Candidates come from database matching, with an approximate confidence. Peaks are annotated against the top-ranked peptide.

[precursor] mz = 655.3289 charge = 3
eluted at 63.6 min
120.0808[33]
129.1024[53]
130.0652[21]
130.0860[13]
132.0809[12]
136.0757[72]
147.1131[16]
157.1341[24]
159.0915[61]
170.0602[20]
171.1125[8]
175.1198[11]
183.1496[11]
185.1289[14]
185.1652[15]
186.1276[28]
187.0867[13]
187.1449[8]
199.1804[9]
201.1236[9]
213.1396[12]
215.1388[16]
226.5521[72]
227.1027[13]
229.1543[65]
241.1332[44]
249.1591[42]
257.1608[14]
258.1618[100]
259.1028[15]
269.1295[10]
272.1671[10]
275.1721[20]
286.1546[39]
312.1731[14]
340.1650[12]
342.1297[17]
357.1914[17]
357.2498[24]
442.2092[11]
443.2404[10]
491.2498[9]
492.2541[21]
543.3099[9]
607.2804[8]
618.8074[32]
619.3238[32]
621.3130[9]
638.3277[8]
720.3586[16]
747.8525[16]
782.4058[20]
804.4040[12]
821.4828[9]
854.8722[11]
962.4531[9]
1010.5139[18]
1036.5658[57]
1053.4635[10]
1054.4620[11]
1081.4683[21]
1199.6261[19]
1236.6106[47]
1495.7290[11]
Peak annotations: 147.1131 -> y1 +K | 275.1721 -> y2 +Q | 491.2498 -> y4 +TD | 782.4058 -> y6 +YK | 1010.5139 -> y8 +DI | 1236.6106 -> y10 +PE | 618.8074 -> y10++ | 747.8525 -> y13++ +SGN | 804.4040 -> y14++ +L | 286.1546 -> b2 +WV | 357.1914 -> b3 +A | 129.1024 -> y1-H2O | 130.0860 -> y1-NH3 | 257.1608 -> y2-H2O | 187.0867 -> y3-NH3++ | 258.1618 -> a2 | 259.1028 -> SGN internal | 342.1297 -> PED internal | 136.0757 -> immonium Y | 159.0915 -> immonium W
Match: WVALSGNPEDIYKTDQK
ID confidence: almost certain
Modified residues: none | Precursor error: -2.0 ppm | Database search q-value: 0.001 | Protein match: Urocanate hydratase (hutU, A0ABX5QSJ1) | Protein's organism: Fervidobacterium changbaicum | Measured neutral mass: 1962.965 Da

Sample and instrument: Source species: Fervidobacterium changbaicum. Experimental condition: strain: CBS-1; genome: CP026721. The peptides result from digestion with trypsin. Acquisition instrument: Orbitrap Exploris 480.